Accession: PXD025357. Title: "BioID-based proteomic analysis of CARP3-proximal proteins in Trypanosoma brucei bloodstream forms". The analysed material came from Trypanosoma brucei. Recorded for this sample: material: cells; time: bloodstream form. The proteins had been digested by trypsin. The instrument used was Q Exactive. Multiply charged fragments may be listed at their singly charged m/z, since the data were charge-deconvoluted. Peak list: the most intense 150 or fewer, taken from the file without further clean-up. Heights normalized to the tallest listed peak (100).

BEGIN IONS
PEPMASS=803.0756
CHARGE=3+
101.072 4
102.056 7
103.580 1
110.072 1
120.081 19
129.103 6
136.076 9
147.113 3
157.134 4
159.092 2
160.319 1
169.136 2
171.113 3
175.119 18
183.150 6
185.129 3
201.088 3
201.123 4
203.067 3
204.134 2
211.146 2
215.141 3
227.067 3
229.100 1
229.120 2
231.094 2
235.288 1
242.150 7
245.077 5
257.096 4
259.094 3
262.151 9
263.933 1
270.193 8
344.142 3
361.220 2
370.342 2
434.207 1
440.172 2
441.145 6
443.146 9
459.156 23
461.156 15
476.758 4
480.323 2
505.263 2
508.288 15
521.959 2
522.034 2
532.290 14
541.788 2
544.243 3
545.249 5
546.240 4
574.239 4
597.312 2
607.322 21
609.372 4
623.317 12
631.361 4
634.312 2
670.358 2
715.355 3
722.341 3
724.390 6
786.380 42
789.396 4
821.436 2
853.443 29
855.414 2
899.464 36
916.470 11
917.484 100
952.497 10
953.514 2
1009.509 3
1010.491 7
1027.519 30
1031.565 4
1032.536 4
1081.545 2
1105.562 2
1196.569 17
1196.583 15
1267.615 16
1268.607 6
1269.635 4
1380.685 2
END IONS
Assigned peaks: y1 = 175.119, y2 = 262.151, y3 = 361.220, y4 = 508.288, y5 = 623.317, y6 = 786.380, y7 = 899.464, y8 = 1027.519, b2 = 270.193, b4 = 480.323, b5 = 609.372, b6 = 724.390, b7 = 853.443, b8 = 952.497, b8(2+) = 476.758, b9 = 1081.545, b10 = 1196.583, b11 = 1267.615, b11(2+) = 634.312, b12 = 1380.685, y8-H2O = 1009.509, y8-NH3 = 1010.491, y8-H2O(2+) = 505.263, y10-H2O(2+) = 597.312, int AL-CO = 157.134, int IP-CO = 183.150, int AL = 185.129, int EV-CO = 201.123, int IP = 211.146, int ED-H2O = 227.067, int EV = 229.120, int LQ = 242.150, int ED = 245.077, imm(Q) = 101.072, imm(E) = 102.056, imm(F) = 120.081, imm(Y) = 136.076
Proposed sequence: RIPLEDEVEDALQLYDFVSR (0.99)
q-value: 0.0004
From protein: Serine/threonine-protein kinase, putative (Tb05.30H13.950, Q57V98)
Location: 638-657
Order not fixed by the main ion series: R1-I2, P3-L4